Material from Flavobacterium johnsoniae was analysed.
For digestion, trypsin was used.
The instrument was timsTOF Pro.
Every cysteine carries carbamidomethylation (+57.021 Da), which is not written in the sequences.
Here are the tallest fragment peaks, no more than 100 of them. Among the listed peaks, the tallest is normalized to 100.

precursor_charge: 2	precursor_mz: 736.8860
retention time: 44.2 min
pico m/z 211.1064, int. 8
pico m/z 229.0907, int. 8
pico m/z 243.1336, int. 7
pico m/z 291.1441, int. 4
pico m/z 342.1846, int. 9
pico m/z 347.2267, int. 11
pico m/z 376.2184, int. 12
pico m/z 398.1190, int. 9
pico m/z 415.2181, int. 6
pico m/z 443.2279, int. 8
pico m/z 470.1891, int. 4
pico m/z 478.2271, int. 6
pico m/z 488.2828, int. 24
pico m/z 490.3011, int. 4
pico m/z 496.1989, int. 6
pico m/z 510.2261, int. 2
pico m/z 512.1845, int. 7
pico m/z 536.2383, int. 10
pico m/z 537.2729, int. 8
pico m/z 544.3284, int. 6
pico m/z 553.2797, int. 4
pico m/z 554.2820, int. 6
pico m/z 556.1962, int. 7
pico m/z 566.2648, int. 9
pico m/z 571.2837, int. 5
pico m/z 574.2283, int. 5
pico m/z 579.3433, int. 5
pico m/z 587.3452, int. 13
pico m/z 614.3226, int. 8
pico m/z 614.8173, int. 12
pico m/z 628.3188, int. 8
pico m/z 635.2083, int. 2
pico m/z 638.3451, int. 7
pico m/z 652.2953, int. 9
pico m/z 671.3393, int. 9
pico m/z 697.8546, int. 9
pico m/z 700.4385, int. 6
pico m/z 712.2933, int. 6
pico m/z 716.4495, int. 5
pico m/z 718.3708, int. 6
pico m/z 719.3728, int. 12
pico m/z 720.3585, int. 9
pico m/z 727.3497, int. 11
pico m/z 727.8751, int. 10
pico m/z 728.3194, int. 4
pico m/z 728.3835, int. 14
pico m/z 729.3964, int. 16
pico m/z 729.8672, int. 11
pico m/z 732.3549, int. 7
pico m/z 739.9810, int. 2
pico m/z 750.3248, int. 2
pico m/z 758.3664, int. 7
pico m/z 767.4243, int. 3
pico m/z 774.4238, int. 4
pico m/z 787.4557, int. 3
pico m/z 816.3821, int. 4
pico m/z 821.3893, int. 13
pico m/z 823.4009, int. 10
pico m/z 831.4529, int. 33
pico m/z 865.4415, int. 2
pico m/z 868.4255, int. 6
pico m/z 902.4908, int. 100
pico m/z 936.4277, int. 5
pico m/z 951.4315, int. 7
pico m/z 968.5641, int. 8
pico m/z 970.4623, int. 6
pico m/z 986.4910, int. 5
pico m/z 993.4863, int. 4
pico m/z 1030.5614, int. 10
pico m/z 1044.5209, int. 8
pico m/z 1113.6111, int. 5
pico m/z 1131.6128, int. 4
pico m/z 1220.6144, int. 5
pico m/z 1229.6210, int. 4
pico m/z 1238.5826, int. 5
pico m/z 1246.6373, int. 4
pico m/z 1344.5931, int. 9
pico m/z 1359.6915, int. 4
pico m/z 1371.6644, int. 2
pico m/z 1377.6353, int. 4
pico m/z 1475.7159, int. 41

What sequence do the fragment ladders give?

Given a precursor m/z of 736.8860 and a charge of 2+, the neutral mass equals 1471.757 Da.

The y ions, taken from the C-terminus, build up from water plus a proton (19.018):
y? 488.2828: +469.2650 = an unresolved gap
y? 587.3452: +99.0624 = V
y? 700.4385: +113.0933 = L/I
y? 787.4557: +87.0172 = S
y? 902.4908: +115.0351 = D
y? 1030.5614: +128.0706 = Q
y? 1131.6128: +101.0514 = T
y? 1359.6915: +228.0787 = a gap (could be M + P, or N + N, in either order)
Last y ion to MH+: 113.07 = L/I

b ladder as read from the N-terminus, with a proton (1.007) as the base:
b? 443.2279: +442.2206 = an unresolved gap
b? 571.2837: +128.0558 = Q

Sequence with mass gaps: L[228.0787 Da]TQDSLV[469.2650 Da]. Mass does not tell L from I, so L stands for either.

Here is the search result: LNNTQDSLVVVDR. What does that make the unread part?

The gap of 228.0787 is NN, calculated 228.086.
The gap of 469.2650 is VVDR, calculated 469.265.
Whole peptide: calculated 1471.763 Da, measured 1471.757.

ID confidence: almost certain
Ion assignments:
mz,ion
211.1064,b2-NH3
415.2181,internal DSLV
443.2279,b4
488.2828,y4
553.2797,b5-H2O
571.2837,b5
587.3452,y5
614.3226,y11-H2O(2+)
614.8173,y11-NH3(2+)
671.3393,y12-H2O(2+)
700.4385,y6
727.8751,prec-H2O(2+)
728.3835,prec-NH3(2+)
787.4557,y7
868.4255,b8-H2O
902.4908,y8
1030.5614,y9
1113.6111,y10-H2O
1131.6128,y10
1359.6915,y12